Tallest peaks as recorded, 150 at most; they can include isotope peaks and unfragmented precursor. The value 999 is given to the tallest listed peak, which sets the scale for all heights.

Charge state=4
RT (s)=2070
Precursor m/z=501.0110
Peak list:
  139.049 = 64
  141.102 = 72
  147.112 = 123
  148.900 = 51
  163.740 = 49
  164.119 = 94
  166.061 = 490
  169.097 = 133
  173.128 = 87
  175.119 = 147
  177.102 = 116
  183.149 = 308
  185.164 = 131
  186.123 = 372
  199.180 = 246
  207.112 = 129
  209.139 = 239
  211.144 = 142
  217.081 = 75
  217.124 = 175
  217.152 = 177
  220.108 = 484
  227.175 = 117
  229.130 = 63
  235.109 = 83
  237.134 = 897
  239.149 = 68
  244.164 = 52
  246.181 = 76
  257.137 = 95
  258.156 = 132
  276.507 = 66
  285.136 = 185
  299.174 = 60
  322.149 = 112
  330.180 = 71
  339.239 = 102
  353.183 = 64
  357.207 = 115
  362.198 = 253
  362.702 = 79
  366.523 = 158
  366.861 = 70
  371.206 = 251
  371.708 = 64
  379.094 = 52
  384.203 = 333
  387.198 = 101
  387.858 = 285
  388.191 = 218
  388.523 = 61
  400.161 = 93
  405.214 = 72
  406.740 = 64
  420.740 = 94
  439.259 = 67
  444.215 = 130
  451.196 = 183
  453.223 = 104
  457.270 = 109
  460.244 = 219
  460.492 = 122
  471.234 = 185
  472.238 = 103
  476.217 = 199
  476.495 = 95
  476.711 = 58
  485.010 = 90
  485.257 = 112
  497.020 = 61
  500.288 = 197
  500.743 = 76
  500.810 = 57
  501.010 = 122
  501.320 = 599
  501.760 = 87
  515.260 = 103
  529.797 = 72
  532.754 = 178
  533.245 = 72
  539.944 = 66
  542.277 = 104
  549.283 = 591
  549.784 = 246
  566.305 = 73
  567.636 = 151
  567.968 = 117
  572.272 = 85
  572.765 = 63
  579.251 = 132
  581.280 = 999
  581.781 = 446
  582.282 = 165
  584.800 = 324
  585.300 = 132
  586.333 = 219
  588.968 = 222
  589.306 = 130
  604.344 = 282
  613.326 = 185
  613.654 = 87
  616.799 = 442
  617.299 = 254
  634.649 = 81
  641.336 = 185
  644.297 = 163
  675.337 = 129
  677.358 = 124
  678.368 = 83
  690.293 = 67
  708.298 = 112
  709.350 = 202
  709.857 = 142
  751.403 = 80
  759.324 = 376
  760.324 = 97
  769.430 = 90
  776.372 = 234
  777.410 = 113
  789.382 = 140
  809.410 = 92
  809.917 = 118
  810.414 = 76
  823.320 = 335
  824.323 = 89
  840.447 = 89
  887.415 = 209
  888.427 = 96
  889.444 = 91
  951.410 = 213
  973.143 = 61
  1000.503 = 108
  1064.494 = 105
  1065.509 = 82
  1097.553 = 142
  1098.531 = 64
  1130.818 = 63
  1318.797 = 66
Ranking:
1. VHFSIGKAPLKDEQEM(ox)R [almost certain]
Intensity explained: 54%
Bonds covered: 16 of 16
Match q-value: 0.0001
Species: Mus musculus
Measured neutral mass: 2000.015 Da
Peak annotations: 581.28 [y9^2+]; 237.13 [b2]; 549.28 [y9-CH4SO^2+]; 581.78 [y9^2+ M+1]; 616.80 [y10^2+]; 759.32 [y6-CH4SO]; 823.32 [y6]; 384.20 [b3]; 584.80 [y10-CH4SO^2+]; 387.86 [y9^3+]; 617.30 [y10^2+ M+1]; 549.78 [y9-CH4SO^2+ M+1]; 209.14 [a2]; 588.97 [y15^3+]; 388.19 [y9^3+ M+1]; 951.41 [y7]; 887.42 [y7-CH4SO]; 709.35 [y12^2+]; 476.22 [y7^2+]; 641.34 [b6]; 471.23 [b4]; 451.20 [y3]; 532.75 [y8^2+]; 582.28 [y9^2+ M+2]; 644.30 [y5-CH4SO]; 175.12 [y1]; 709.86 [y12^2+ M+1]; 1097.55 [y9-CH4SO]; 585.30 [y10-CH4SO^2+ M+1]; 258.16 [y2-CH4SO]; 579.25 [y4]; 589.31 [y15^3+ M+1]; 444.22 [y7-CH4SO^2+]; 677.36 [y12-CH4SO^2+]; 501.01 [p^4+]; 809.92 [y14^2+ M+1]; 485.26 [p-CH4SO^4+ M+1]; 708.30 [y5]; 322.15 [y2]; 1000.50 [y8-CH4SO]; 1064.49 [y8]; 453.22 [b4-H2O]; 515.26 [y4-CH4SO]; 472.24 [b4 M+1]; 339.24 [internal-PLK]; 387.20 [y3-CH4SO]; 760.32 [y6-CH4SO M+1]; 420.74 [b8^2+]; 809.41 [y14^2+]; 485.01 [p-CH4SO^4+]; 769.43 [b7]; 840.45 [b15^2+]; 824.32 [y6 M+1]; 572.27 [y9-H2O^2+]; 634.65 [y16^3+]; 810.41 [y14^2+ M+2]; 566.31 [b5-H2O]; 405.21 [y14^4+]; 690.29 [y5-H2O]; 539.94 [y14^3+]; 572.77 [y9-NH3^2+]; 388.52 [y9^3+ M+2]

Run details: The material is from Mus musculus. Conditions of this sample: strain: NRAS-mutated mouse melanoma cells; material: cultured melanoma cells; medium: HAM F-12 with 10% fetal bovine serum; extract: anti-ARAF immunoprecipitation, on-bead tryptic digest. Protease: trypsin. Acquisition details: instrument Q Exactive HF-X, fragmentation HCD.